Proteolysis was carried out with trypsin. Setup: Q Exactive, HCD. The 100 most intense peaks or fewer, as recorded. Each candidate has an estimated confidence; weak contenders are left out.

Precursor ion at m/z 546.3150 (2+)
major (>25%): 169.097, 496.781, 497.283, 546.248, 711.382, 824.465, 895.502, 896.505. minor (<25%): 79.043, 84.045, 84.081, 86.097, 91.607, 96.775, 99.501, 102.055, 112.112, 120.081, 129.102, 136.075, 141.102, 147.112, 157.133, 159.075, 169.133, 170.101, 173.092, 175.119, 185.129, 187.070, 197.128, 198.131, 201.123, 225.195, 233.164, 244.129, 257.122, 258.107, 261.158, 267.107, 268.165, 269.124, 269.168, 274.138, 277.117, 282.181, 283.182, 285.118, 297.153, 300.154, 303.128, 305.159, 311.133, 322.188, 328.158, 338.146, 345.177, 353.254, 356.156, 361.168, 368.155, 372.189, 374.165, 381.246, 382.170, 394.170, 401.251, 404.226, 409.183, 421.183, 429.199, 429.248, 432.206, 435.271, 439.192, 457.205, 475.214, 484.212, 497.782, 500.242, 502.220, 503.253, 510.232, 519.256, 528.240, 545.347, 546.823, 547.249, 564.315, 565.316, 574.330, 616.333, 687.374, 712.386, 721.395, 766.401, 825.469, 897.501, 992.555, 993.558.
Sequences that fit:
1) VPALFELFR (prob. 99%)
Molecular formula: C54H82N12O12
Monoisotopic mass: 1090.6175 Da
Precursor mass error: -1.9 ppm
Bond coverage: 8 of 8
Termini: one end was not made by the enzyme
Order not fixed by the main ion series: none
Identified fragments: [(175.119, "y_1"), (322.188, "y_2"), (435.271, "y_3"), (564.315, "y_4"), (711.382, "y_5"), (824.465, "y_6"), (895.502, "y_7"), (992.555, "y_8"), (496.781, "y_8^2"), (197.128, "b_2"), (268.165, "b_3"), (381.246, "b_4"), (305.159, "y_2-NH3"), (404.226, "y_6-NH3^2"), (169.133, "a_2"), (353.254, "a_4"), (141.102, "int(PA-CO)"), (157.133, "int(AL-CO)"), (169.097, "int(PA)"), (185.129, "int(AL)"), (233.164, "int(LF-CO)"), (261.158, "int(LF)"), (277.117, "int(FE)"), (282.181, "int(PAL)"), (429.248, "int(PALF)"), (84.045, "imm. E-H2O"), (86.097, "imm. L/I"), (102.055, "imm. E"), (120.081, "imm. F"), (170.101, "int(PA) 13C"), (198.131, "b_2 13C"), (269.168, "b_3 13C"), (283.182, "int(PAL) 13C"), (497.283, "y_8^2 13C"), (497.782, "y_8^2 13C2"), (565.316, "y_4 13C"), (712.386, "y_5 13C"), (825.469, "y_6 13C"), (896.505, "y_7 13C"), (897.501, "y_7 13C2"), (993.558, "y_8 13C")]